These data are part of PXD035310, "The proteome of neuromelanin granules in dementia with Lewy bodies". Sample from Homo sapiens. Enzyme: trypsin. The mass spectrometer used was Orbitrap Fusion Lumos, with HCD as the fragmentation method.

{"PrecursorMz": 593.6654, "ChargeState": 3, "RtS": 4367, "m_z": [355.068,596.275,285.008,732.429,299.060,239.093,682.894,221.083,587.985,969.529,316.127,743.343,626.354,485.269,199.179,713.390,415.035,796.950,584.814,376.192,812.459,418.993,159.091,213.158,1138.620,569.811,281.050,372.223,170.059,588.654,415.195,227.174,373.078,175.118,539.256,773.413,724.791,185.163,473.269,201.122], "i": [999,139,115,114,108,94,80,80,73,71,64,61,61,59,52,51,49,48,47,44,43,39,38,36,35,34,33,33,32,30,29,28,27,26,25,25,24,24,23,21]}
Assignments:
y13++ 732.43
y12++ 682.89
parent-NH3+++ 587.99
b2 316.13
y11++ 626.35
y14++ 796.95
imm W 159.09
y10 1138.62
y10++ 569.81
y3 372.22
b3 415.20
y4 473.27
Candidate: WEVLIGSTH(cam)ILTPQK (70%)
Neutral mass: 1777.974 Da